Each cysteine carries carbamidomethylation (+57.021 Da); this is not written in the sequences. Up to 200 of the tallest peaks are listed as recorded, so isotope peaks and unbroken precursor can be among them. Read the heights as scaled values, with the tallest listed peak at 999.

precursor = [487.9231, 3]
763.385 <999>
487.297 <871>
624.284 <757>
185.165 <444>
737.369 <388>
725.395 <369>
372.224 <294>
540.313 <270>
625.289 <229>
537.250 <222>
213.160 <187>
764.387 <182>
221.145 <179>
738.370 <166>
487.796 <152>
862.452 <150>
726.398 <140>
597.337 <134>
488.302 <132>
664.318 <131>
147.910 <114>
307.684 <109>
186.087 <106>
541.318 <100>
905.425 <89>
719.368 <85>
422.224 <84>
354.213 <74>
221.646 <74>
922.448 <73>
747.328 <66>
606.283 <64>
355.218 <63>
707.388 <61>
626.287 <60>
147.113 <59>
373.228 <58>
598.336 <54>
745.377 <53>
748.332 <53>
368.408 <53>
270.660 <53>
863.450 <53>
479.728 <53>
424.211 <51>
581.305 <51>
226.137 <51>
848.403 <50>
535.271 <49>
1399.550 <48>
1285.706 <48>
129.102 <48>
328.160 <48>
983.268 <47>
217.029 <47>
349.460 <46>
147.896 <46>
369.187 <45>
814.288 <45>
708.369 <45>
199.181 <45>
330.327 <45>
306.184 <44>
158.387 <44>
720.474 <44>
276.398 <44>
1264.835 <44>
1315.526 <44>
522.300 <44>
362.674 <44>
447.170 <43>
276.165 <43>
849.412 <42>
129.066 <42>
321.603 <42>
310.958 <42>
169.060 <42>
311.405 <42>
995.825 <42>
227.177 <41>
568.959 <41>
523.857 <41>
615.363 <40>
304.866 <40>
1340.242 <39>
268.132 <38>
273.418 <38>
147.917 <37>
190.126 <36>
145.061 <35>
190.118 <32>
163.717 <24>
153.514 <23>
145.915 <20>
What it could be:
* KAATPAGQLSDSSTK (very strong)
Modifications: none
Chemical formula: C60H104N18O24
Share of listed intensity explained: 42%
Cleavages seen: 8 of 14
Protein's organism: Dehalococcoides mccartyi
Ions assigned:
ion	m/z
int. AG	129.066
y1-H2O	129.102
y1	147.113
int. GQ	186.087
b5-H2O 2+	226.137
b6 2+	270.660
b4-H2O	354.213
y7 2+	369.187
b4	372.224
b4 M+1	373.228
y4	422.224
y8-H2O 2+	424.211
b6-H2O	522.300
y5	537.250
b6	540.313
b6 M+1	541.318
b7	597.337
b7 M+1	598.336
y6	624.284
y6 M+1	625.289
y6 M+2	626.287
b8-H2O	707.388
b8-NH3	708.369
b8	725.395
b8 M+1	726.398
y7	737.369
y7 M+1	738.370
y8-NH3	848.403
y8-NH3 M+1	849.412
y9-NH3	905.425
y9	922.448
Likely co-fragmented peptide: IVVETESAK (2+, m/z 488.27): b2 213.160, y5 535.271, y6 664.318, y7 763.385, y8 862.452

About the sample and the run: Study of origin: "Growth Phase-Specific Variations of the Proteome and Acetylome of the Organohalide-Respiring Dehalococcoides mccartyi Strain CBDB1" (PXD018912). The sample material stems from Dehalococcoides mccartyi CBDB1. The study examines how the proteome and the lysine acetylome of the organohalide-respiring bacterium Dehalococcoides mccartyi strain CBDB1 change across growth phases when it grows on 1,2,3-trichlorobenzene. Triplicate cultures were harvested in exponential and stationary phase. A second experiment also covered the inoculum and a control culture without electron acceptor, alongside transcript quantification of reductive dehalogenase genes. Peptides were generated by digestion with trypsin.